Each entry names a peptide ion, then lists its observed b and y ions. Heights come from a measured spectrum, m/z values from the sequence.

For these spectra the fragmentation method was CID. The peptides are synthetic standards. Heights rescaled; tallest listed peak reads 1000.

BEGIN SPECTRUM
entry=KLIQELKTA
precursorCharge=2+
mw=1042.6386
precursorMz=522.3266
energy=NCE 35
peak_mz,int,Ion
191.103,268,y2
242.186,143,b2
319.198,107,y3
355.270,125,b3
427.279,36,b7 2+
432.282,196,y4
477.803,768,b8 2+
483.329,54,b4
561.324,89,y5
612.372,196,b5
689.383,143,y6
725.456,482,b6
802.467,339,y7
853.551,1000,b7
915.551,232,y8
END SPECTRUM

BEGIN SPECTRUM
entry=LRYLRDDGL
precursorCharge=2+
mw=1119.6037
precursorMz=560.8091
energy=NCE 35
peak_mz,int,Ion
270.192,30,b2
351.724,40,b5 2+
409.238,260,b6 2+
419.177,10,y4
433.256,20,b3
466.751,1000,b7 2+
495.262,130,b8 2+
504.267,500,y8 2+
546.340,40,b4
575.278,10,y5
688.362,20,y6
851.426,100,y7
END SPECTRUM

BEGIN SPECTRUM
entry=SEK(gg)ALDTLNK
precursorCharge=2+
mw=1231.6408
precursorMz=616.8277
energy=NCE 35
peak_mz,int,Ion
217.082,20,b2
261.156,90,y2
374.240,50,y3
459.220,350,b3
475.287,290,y4
486.753,30,b8 2+
508.790,1000,y8 2+
530.257,160,b4
543.775,30,b9 2+
573.312,50,y9 2+
590.314,460,y5
643.341,170,b5
703.398,300,y6
758.368,150,b6
774.436,580,y7
859.416,40,b7
972.500,90,b8
1016.573,100,y8
1086.543,70,b9
END SPECTRUM

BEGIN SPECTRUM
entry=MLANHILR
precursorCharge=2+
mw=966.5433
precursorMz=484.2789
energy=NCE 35
peak_mz,int,Ion
175.119,80,y1
245.132,220,b2
269.677,40,y4 2+
288.203,160,y2
316.169,110,b3
326.698,80,y5 2+
362.217,580,y6 2+
401.287,160,y3
418.759,390,y7 2+
430.212,50,b4
538.346,220,y4
567.271,90,b5
652.389,340,y5
680.355,110,b6
723.426,1000,y6
793.439,110,b7
836.510,140,y7
END SPECTRUM

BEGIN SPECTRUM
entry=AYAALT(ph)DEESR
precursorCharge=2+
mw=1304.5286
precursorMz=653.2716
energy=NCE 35
peak_mz,int,Ion
235.108,260,b2
262.151,220,y2
306.145,320,b3
377.182,290,b4
391.194,1000,y3
408.642,20,y6 2+
465.184,70,y7 2+
490.266,450,b5
500.703,210,y8 2+
520.236,380,y4
536.221,880,y9 2+
617.753,110,y10 2+
635.263,760,y5
671.280,20,b6
786.307,160,b7
816.277,700,y6
915.350,140,b8
929.361,450,y7
1000.398,530,y8
1044.392,120,b9
1071.435,310,y9
1131.424,30,b10
END SPECTRUM

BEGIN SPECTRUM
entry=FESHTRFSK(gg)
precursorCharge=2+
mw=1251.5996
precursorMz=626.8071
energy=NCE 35
peak_mz,int,Ion
261.156,250,y1
277.118,90,b2
326.182,10,y4 2+
348.188,120,y2
364.150,30,b3
379.683,20,b6 2+
445.236,220,y6 2+
453.217,20,b7 2+
488.752,1000,y7 2+
495.256,210,y3
496.733,60,b8 2+
501.209,100,b4
553.273,110,y8 2+
602.257,180,b5
651.357,170,y4
752.405,450,y5
758.358,210,b6
889.464,160,y6
905.426,90,b7
976.496,270,y7
992.458,220,b8
1105.538,30,y8
END SPECTRUM

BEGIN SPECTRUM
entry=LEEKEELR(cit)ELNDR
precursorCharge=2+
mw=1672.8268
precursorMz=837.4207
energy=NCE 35
peak_mz,int,Ion
243.134,10,b2
290.146,30,y2
372.177,40,b3
404.189,130,y3
500.271,70,b4
517.273,180,y4
629.314,170,b5
646.315,1000,y5
651.836,60,y10 2+
716.357,420,y11 2+
758.357,150,b6
780.879,40,y12 2+
803.401,170,y6
871.441,220,b7
916.485,110,y7
1028.526,150,b8
1045.527,130,y8
1157.568,130,b9
1174.570,170,y9
1270.652,40,b10
1302.665,20,y10
1384.695,20,b11
1499.722,100,b12
END SPECTRUM

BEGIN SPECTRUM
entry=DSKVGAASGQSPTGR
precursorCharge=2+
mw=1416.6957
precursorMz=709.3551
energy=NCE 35
peak_mz,int,Ion
315.166,10,b7 2+
331.161,50,b3
430.230,330,b4
487.251,30,b5
517.273,130,y5
544.278,20,y12 2+
558.288,60,b6
593.789,10,b13 2+
608.326,250,y13 2+
629.325,90,b7
645.331,40,y6
651.842,980,y14 2+
702.353,180,y7
716.357,10,b8
773.379,10,b9
789.385,350,y8
860.422,370,y9
901.437,50,b10
931.459,150,y10
988.469,1000,b11
1087.549,350,y12
END SPECTRUM

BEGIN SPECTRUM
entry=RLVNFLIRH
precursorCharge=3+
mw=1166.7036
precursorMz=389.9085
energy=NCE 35
peak_mz,int,Ion
156.077,80,y1
213.135,60,y3 2+
242.156,10,b4 2+
270.192,150,b2
312.178,150,y2
315.690,60,b5 2+
343.211,60,y5 2+
369.261,90,b3
372.232,90,b6 2+
400.232,10,y6 2+
425.262,1000,y3
483.304,390,b4
506.824,330,b8 2+
538.346,230,y4
630.372,520,b5
685.414,30,y5
743.456,50,b6
END SPECTRUM